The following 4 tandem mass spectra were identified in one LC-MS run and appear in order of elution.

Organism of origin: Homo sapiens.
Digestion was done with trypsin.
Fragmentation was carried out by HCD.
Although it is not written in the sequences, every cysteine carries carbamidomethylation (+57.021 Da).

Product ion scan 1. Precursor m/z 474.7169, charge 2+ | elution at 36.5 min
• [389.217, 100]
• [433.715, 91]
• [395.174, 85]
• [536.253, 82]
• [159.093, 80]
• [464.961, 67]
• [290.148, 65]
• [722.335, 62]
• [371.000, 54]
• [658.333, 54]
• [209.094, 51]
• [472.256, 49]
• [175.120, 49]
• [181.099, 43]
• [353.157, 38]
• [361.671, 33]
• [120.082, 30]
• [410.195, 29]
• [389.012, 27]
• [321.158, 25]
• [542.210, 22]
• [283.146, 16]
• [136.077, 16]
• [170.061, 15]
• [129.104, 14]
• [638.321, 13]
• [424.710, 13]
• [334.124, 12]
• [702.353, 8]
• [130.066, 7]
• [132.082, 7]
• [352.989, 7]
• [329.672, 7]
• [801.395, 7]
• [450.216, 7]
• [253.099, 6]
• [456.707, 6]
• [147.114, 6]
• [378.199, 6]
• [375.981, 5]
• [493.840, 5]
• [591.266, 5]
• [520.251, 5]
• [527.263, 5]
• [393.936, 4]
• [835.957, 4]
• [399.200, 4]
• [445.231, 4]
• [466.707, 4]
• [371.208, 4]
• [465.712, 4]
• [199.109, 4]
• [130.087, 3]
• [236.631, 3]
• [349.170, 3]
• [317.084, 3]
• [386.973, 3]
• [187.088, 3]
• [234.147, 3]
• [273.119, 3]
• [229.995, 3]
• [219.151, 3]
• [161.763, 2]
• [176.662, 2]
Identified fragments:
175.120 y1
290.148 y2
389.217 y3
536.253 y4
722.335 y5
361.671 y5²⁺
410.195 y6²⁺
273.119 y2-NH3
371.208 y3-H2O
472.256 y4-CH4SO
658.333 y5-CH4SO
329.672 y5-CH4SO²⁺
353.157 y5-NH3²⁺
378.199 y6-CH4SO²⁺
209.094 b2-H2O
395.174 b3-H2O
542.210 b4-H2O
199.109 a2
465.712 parent-H2O²⁺
334.124 internal WM(+15.99)
159.093 imm(W)
Top hit: EPWM(+15.99)VDR (confident, 99%)
PTMs: oxidation on M4 | Observed mass: 947.419 Da

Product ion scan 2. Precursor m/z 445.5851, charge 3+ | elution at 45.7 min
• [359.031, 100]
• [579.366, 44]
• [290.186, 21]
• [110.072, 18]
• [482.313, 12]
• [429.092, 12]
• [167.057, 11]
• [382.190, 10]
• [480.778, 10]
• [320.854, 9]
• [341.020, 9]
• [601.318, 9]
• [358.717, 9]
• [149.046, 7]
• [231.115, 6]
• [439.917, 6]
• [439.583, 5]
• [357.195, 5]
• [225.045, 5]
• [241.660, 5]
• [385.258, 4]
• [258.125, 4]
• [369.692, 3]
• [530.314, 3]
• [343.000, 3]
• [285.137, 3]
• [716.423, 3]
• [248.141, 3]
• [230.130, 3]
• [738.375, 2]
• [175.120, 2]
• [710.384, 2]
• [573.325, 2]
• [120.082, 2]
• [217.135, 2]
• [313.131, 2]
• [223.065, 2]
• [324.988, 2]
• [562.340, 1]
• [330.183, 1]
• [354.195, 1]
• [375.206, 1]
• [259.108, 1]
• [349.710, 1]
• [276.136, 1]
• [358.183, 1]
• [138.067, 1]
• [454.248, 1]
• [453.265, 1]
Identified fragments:
175.120 y1
385.258 y3
482.313 y4
241.660 y4²⁺
579.366 y5
290.186 y5²⁺
716.423 y6
358.717 y6²⁺
480.778 y8²⁺
320.854 y8³⁺
530.314 y9²⁺
276.136 b2
375.206 b3
562.340 y5-NH3
258.125 b2-H2O
259.108 b2-NH3
357.195 b3-H2O
454.248 b4-H2O
601.318 b5-H2O
738.375 b6-H2O
369.692 b6-H2O²⁺
248.141 a2
439.583 parent-H2O³⁺
285.137 internal FH
382.190 internal PFH
110.072 imm(H)
120.082 imm(F)
439.917 parent-H2O³⁺ isotope
Top hit: QFVPFHPPPLR (confident, 99%)
PTMs: none | Observed mass: 1333.733 Da

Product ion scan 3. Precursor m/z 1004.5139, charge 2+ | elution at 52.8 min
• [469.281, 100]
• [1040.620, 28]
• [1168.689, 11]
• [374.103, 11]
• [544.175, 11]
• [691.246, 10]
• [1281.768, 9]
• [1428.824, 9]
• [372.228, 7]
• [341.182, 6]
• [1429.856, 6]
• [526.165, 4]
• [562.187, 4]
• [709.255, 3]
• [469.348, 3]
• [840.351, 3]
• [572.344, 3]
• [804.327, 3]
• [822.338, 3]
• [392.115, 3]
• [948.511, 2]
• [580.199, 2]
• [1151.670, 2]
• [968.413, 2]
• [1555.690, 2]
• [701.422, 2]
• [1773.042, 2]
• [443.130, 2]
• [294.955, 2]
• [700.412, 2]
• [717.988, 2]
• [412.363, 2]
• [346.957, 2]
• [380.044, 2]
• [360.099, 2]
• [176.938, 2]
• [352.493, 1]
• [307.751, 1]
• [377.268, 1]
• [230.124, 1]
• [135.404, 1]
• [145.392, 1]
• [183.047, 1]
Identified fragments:
372.228 y3
469.281 y4
1040.620 y9
1168.689 y10
1281.768 y11
1428.824 y12
392.115 b3
580.199 b5
840.351 b7
968.413 b8
374.103 b3-H2O
562.187 b5-H2O
709.255 b6-H2O
822.338 b7-H2O
Top hit: EDM(+15.99)STFIQPTFLIPPQK (probable, 90%)
PTMs: oxidation on M3 | Observed mass: 2007.013 Da

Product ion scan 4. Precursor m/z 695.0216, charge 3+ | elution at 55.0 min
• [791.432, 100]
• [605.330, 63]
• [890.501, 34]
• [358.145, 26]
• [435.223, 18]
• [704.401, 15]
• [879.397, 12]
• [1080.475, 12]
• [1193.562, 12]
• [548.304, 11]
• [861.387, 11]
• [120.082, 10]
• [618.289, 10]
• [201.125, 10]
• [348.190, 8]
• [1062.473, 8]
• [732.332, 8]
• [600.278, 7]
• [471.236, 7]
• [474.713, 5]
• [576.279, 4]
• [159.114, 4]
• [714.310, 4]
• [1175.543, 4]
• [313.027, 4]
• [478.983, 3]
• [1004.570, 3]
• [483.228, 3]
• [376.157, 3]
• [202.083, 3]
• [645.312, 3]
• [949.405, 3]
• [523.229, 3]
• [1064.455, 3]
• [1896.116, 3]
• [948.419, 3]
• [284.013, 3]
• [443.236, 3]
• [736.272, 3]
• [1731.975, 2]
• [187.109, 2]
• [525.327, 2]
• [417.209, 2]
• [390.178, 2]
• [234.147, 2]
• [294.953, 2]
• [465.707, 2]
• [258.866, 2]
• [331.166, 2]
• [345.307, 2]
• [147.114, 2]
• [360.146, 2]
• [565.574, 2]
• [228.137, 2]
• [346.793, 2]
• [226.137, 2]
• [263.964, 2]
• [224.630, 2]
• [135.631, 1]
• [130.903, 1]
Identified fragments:
147.114 y1
234.147 y2
348.190 y3
435.223 y4
548.304 y5
605.330 y6
704.401 y7
791.432 y8
890.501 y9
376.157 b3
618.289 b5
732.332 b6
879.397 b7
1080.475 b9
1193.562 b10
331.166 y3-NH3
417.209 y4-H2O
358.145 b3-H2O
471.236 b4-H2O
600.278 b5-H2O
861.387 b7-H2O
948.419 b8-H2O
949.405 b8-NH3
1062.473 b9-H2O
1175.543 b10-H2O
201.125 a2
159.114 internal VS-CO
187.109 internal VS
202.083 internal SN
228.137 internal NL
120.082 imm(F)
Top hit: EVM(+15.99)LENFSNLVSVGLSNSK (confident, 99%)
PTMs: oxidation on M3 | Observed mass: 2082.043 Da